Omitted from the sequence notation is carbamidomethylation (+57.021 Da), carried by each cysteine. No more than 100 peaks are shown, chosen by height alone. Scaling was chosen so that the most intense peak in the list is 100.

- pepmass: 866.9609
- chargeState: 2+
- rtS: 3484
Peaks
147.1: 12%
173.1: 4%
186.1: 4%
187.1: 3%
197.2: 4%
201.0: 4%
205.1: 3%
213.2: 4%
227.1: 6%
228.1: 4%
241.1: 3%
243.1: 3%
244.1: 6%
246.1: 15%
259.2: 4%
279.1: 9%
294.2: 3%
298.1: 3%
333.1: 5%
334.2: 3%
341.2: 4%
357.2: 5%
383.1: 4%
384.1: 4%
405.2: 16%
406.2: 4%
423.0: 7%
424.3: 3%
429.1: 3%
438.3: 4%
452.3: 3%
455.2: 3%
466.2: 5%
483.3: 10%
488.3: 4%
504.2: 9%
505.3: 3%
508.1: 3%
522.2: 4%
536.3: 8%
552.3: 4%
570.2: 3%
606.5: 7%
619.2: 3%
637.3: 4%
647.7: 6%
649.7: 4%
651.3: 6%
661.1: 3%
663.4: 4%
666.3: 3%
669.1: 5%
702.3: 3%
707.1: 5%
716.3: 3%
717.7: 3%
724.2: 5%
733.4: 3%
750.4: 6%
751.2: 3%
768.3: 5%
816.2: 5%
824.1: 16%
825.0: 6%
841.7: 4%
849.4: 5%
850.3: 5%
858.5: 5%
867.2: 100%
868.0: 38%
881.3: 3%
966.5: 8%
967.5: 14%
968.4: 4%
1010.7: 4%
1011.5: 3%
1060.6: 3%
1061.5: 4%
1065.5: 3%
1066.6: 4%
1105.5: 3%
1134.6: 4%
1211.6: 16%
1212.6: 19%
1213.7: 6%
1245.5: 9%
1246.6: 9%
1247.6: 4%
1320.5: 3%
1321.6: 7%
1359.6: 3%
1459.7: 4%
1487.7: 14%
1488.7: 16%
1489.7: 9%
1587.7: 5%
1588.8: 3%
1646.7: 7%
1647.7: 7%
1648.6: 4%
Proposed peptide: EPIT[Dehydrated]VPERPEDLEVK
Estimated confidence: medium
Other possibilities: E[Dehydrated]PITVPERPEDLEVK (very low)
Species: Homo sapiens
Precursor neutral mass: 1731.907 Da
Interpreted peaks for the first candidate:
1211.6 → y10+
405.2 → b4-H2O+
246.1 → y2+
1487.7 → b13+
147.1 → y1+
1245.5 → b11+
504.2 → b5-H2O+
423.0 → b4+
606.5 → y10++
227.1 → b2+
357.2 → y3-H2O+
1459.7 → a13+
406.2 → b4-H2O+ isotope
488.3 → y4+
522.2 → b5+
505.3 → b5-H2O+ isotope
619.2 → b6+

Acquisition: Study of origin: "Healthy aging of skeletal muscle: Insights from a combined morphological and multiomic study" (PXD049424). The analysed material came from Homo sapiens. Experimental condition: material: skeletal muscle biopsy; clinical group: healthy (no neuromuscular disorder); extract: whole tissue protein lysate, tryptic digest. The enzyme used for digestion was trypsin. Recorded with HCD fragmentation (instrument: Orbitrap Fusion Lumos). Fragments were measured at unit resolution, so match them within 0.5 m/z.